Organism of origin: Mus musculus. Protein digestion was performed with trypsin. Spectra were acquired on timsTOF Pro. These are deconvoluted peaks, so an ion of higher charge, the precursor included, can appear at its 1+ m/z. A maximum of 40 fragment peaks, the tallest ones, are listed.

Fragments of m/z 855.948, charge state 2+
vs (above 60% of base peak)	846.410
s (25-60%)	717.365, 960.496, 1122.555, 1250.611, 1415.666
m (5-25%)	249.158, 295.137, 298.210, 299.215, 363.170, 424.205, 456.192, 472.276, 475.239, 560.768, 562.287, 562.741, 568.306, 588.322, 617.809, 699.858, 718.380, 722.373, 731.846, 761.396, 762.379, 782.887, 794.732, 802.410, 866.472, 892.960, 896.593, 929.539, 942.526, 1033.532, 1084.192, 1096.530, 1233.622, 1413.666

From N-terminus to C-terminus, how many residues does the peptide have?
13 residues long.

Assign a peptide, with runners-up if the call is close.
AIIYQYIEEIYHR
ID confidence: 99%

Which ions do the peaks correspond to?
298.210,b3
475.239,y3
588.322,y4
717.365,y5
846.410,y6
1122.555,y8
1250.611,y9
1413.666,y10

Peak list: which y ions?
y3, y4, y5, y6, y8, y9 and y10.